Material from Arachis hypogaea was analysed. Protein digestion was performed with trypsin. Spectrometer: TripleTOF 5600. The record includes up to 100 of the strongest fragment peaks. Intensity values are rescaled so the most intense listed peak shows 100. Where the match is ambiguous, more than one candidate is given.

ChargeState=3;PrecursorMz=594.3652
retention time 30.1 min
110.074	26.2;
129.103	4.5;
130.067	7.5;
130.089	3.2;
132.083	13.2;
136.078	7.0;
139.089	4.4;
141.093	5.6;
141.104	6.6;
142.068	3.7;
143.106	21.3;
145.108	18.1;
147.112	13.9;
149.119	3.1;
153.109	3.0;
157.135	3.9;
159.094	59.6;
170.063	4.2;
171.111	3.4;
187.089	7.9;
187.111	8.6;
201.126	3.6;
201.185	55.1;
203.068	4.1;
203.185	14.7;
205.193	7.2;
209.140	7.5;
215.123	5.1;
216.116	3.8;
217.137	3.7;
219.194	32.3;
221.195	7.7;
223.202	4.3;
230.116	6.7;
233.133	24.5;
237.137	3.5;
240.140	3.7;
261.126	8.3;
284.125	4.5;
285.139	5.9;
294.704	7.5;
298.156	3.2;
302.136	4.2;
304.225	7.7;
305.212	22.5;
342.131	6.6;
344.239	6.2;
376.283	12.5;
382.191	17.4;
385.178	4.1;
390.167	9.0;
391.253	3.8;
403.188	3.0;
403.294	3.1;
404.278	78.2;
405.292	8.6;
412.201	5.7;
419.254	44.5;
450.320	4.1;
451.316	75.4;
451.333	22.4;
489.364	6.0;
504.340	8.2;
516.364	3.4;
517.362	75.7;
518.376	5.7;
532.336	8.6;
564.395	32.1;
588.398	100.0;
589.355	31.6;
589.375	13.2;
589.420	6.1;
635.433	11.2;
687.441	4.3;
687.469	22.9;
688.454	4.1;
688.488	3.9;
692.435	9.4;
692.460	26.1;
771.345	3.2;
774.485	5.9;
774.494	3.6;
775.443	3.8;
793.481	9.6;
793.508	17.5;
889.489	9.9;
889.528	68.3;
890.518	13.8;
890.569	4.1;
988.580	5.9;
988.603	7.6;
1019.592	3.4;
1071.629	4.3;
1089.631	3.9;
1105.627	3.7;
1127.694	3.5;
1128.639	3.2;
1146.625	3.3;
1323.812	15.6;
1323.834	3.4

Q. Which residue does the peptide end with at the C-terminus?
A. Lysine, i.e. K.

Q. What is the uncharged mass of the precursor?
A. 1780.074 Da, found by subtracting 1.00728 from the m/z and multiplying the difference by 3.

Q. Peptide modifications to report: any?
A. Affirmative: an iTRAQ 8-plex tag on the N-terminus and an iTRAQ 8-plex tag on K12.

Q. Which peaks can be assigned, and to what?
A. 171.111 (int. AV), 305.212 (tag ion), 376.283 (a1), 404.278 (b1), 451.316 (y1), 489.364 (a2), 517.362 (b2), 564.395 (y2), 588.398 (b3), 635.433 (y3), 687.469 (b4), 692.460 (y4), 774.494 (b5), 793.508 (y5), 889.528 (b6), 988.603 (b7), 1071.629 (b8-H2O), 1089.631 (b8), 1128.639 (b9-H2O)

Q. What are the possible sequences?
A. [iTRAQ8plex]-VIAVSDVTGAIK[iTRAQ8plex]
Estimated confidence: 99%
Other possibilities: -

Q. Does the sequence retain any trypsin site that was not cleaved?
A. No, none.

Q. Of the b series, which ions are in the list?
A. b1, b2, b3, b4, b5, b6, b7 and b8.

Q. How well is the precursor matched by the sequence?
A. Error -10.2 ppm vs. calculated m/z 594.3713.

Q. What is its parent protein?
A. Glutamate dehydrogenase (Ahy_A06g029260, A0A445CSV5), residues 232 to 243; the same sequence is also encoded elsewhere (other genes: 2).